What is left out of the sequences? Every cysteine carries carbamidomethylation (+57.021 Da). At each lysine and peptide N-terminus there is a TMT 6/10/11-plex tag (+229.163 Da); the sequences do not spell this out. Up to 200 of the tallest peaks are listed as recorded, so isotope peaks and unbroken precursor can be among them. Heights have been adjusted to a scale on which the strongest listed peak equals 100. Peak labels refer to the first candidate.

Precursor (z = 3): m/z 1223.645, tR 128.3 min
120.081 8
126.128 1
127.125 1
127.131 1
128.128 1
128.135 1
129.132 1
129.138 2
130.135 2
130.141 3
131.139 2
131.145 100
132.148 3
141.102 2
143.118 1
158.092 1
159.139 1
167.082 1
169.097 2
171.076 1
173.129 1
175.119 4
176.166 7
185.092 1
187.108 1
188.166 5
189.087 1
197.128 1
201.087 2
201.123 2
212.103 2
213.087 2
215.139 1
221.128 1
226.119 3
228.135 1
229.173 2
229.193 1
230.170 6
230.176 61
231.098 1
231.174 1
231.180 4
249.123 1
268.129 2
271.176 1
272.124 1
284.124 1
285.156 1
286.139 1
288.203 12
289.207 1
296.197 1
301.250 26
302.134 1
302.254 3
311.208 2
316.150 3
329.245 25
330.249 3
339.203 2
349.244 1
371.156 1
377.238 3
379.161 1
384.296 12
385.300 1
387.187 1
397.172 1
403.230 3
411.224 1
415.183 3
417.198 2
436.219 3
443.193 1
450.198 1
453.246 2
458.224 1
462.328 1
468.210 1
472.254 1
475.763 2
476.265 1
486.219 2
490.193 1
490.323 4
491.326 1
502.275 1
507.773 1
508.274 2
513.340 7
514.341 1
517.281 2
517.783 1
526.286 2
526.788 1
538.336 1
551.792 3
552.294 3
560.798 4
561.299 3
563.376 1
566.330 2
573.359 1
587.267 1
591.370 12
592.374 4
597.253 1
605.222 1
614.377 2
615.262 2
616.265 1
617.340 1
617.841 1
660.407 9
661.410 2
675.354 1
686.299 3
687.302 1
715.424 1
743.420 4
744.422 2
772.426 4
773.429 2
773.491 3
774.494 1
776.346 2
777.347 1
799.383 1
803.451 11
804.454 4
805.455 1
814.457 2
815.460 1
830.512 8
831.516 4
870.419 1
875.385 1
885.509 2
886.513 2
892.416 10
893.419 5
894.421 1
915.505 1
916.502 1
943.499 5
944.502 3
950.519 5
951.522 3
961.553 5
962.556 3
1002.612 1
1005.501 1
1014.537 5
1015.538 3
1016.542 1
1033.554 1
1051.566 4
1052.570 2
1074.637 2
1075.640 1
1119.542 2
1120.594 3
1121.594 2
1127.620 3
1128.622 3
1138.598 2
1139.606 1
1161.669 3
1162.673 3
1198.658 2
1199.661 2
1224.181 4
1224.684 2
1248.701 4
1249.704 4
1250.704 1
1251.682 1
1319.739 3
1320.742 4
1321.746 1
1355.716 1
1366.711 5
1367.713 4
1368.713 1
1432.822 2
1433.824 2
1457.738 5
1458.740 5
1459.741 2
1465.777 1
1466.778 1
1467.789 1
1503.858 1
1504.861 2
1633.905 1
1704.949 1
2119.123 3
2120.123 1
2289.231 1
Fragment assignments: immonium F 120.081; reporter ion 126.128; reporter ion 127.125; reporter ion 127.131; reporter ion 128.128; reporter ion 128.135; reporter ion 129.132; reporter ion 129.138; reporter ion 130.135; reporter ion 130.141; reporter ion 131.139; reporter ion 131.145; reporter ion isotope 132.148; y(1)-NH3 158.092; y(1) 175.119; int PAG 226.119; cleaved tag 230.170; cleaved tag isotope 231.174; y(2)-NH3 271.176; int GIN 285.156; y(2) 288.203; y(2) isotope 289.207; int SLD 316.150; int GIPA 339.203; a(1) 349.244; b(1) 377.238; y(3) 403.230; int TSLD 417.198; int PAGIN 453.246; a(2) 462.328; int PNYD 490.193; b(2) 490.323; b(2) isotope 491.326; a(3) 563.376; int PAGINI 566.330; b(3)-H2O 573.359; b(3) 591.370; b(3) isotope 592.374; int PNYDD 605.222; b(5) 803.451; b(5) isotope 804.454; b(5) 2nd isotope 805.455; y(7)-NH3 875.385; y(7) 892.416; y(7) isotope 893.419; y(7) 2nd isotope 894.421; b(6) 950.519; b(6) isotope 951.522; y(8) 1005.501; b(7)-H2O 1033.554; b(7) 1051.566; b(7) isotope 1052.570; y(9) 1119.542; b(8)-H2O 1120.594; b(8)-H2O isotope 1121.594; b(8) 1138.598; b(8) isotope 1139.606; b(9) 1251.682; b(10) 1366.711; b(10) isotope 1367.713; b(10) 2nd isotope 1368.713; y(13) 1457.738; y(13) isotope 1458.740; y(13) 2nd isotope 1459.741; b(11) 1465.777; b(11) isotope 1466.778; b(11) 2nd isotope 1467.789
Match: FLTPDFTSLDVLTFAGSGIPAGINIPNYDDLR
Estimated probability: 99%
Share of listed intensity explained: 42%; Species: Homo sapiens

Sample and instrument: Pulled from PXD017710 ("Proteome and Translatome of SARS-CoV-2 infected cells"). Sample organism: Homo sapiens. Protein digestion was performed with trypsin. For these measurements the instrument was Q Exactive HF and fragmentation was done by HCD.